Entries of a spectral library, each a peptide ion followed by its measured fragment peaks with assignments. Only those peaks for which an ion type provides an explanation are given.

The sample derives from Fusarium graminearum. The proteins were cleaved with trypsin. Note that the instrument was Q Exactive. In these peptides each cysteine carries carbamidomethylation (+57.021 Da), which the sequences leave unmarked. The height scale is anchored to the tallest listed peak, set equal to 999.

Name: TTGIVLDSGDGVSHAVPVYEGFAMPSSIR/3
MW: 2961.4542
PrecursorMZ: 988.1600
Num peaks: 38
203.103 83 b2+
242.114 270 b3-H2O+
260.125 187 b3+
270.182 47 int(GIV)
272.161 40 int(TGI)
296.136 38 int(SHA)
345.214 215 a4+
355.198 45 b4-H2O+
360.194 31 int(PVY)
371.229 23 int(TGIV)
373.209 165 b4+
395.205 40 int(VSHA)
444.283 43 a5+
454.267 78 b5-H2O+
472.279 79 b5+
489.234 35 int(PVYE)
542.293 32 y5-NH3+
559.321 280 y5+
567.348 24 b6-H2O+
690.363 134 y6+
761.398 161 y7+
908.473 57 y8+
965.490 276 y9+
1002.508 45 y19++
1094.533 138 y10+
1132.047 91 y22++
1189.564 84 y23++
1246.109 106 y24++
1257.597 199 y11+
1295.647 150 y25++
1356.654 41 y12+
1380.692 24 y27++
1410.688 56 b15+
1453.720 999 y13+
1509.758 144 b16+
1552.786 134 y14+
1623.826 97 y15+
1760.885 44 y16+
Confidence in the match: 0.99

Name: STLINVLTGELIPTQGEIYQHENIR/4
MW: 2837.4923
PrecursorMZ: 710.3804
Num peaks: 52
199.108 77 int(PT)
214.119 43 int(NV)
215.139 49 int(TL)
228.135 45 int(IN)
284.162 156 b3-H2O+
288.120 86 int(TGE)
288.203 41 y2+
300.156 84 int(GEL)
309.158 112 int(PTQ-H2O)
315.130 43 int(QGE)
327.167 48 int(PTQ)
327.203 73 int(INV)
341.219 49 int(LIN)
401.203 90 y9+++
402.249 105 y3+
440.287 51 int(LINV)
480.243 45 y7++
513.232 122 int(PTQGE)
528.932 230 y13+++
531.290 139 y4+
610.354 52 b6-H2O+
611.342 60 b6-NH3+
626.318 100 int(PTQGEI)
628.369 169 b6+
629.817 93 y10++
668.350 255 y5+
684.835 82 y11-H2O++
685.332 245 y11-NH3++
693.841 136 y11++
724.414 48 b7-NH3+
735.363 50 y12-H2O++
735.861 66 y12-NH3++
741.446 42 b7+
744.366 167 y12++
744.869 186 y12++ iso1
783.888 86 y13-H2O++
784.385 141 y13-NH3++
792.894 999 y13++
796.407 184 y6+
824.484 42 b8-H2O+
842.498 43 b8+
849.439 72 y14++
959.473 411 y7+
1010.547 86 b10-H2O+
1028.566 160 b10+
1072.552 199 y8+
1141.656 57 b11+
1201.590 73 y9+
1258.624 280 y10+
1386.689 101 y11+
1487.727 48 y12+
1584.784 143 y13+
Confidence in the match: 0.99

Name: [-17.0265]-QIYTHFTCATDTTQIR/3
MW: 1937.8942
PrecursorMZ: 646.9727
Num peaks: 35
136.076 594 immonium Y
175.120 261 y1+
197.129 309 a2+
217.082 117 int(TD)
230.114 63 int(TQ)
239.114 81 int(TH)
271.177 64 y2-NH3+
285.135 119 int(HF)
288.203 167 y2+
386.184 72 int(THF)
388.186 60 b3+
399.235 68 y3-NH3+
416.263 245 y3+
428.704 94 b7-H2O++
489.238 68 b4+
517.311 523 y4+
598.301 203 a5+
603.773 71 b10++
608.283 129 b5-H2O+
618.359 999 y5+
626.295 436 b5+
715.372 199 y6-H2O+
733.387 992 y6+
745.367 95 a6+
773.363 362 b6+
816.428 184 y7-H2O+
834.435 709 y7+
856.402 357 b7-H2O+
874.413 400 b7+
887.464 141 y8-H2O+
905.473 211 y8+
1006.455 67 a8+
1016.437 105 b8-H2O+
1034.442 242 b8+
1105.483 172 b9+
Confidence in the match: 0.99

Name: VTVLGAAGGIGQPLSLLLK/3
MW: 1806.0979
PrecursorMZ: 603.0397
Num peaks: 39
129.066 55 int(GA)
130.087 37 y1-NH3+
143.118 40 int(LG-CO)
147.113 71 y1+
171.113 56 int(LG)
173.129 119 a2+
183.113 136 b2-H2O+
183.150 88 int(PL-CO)
186.088 127 int(GQ)
201.124 159 b2+
211.145 57 int(PL)
242.151 41 int(LGA)
260.198 74 y2+
280.166 52 int(PLS-H2O)
282.182 263 b3-H2O+
296.197 46 int(TVL-H2O)
298.177 102 int(PLS)
299.172 74 int(IGQ)
300.193 57 b3+
314.208 90 int(TVL)
373.282 103 y3+
383.265 43 y7-H2O++
392.271 231 y7++
411.261 132 int(PLSL)
447.297 47 y8-H2O++
486.365 67 y4+
523.327 58 b6-H2O+
524.346 163 int(PLSLL)
541.335 58 b6+
573.398 203 y5+
686.483 114 y6+
708.406 128 b9-H2O+
726.416 154 b9+
783.536 999 y7+
894.570 62 y8-NH3+
911.593 40 y8+
951.590 76 y9-NH3+
968.617 292 y9+
1195.753 38 y12+
Confidence in the match: 0.99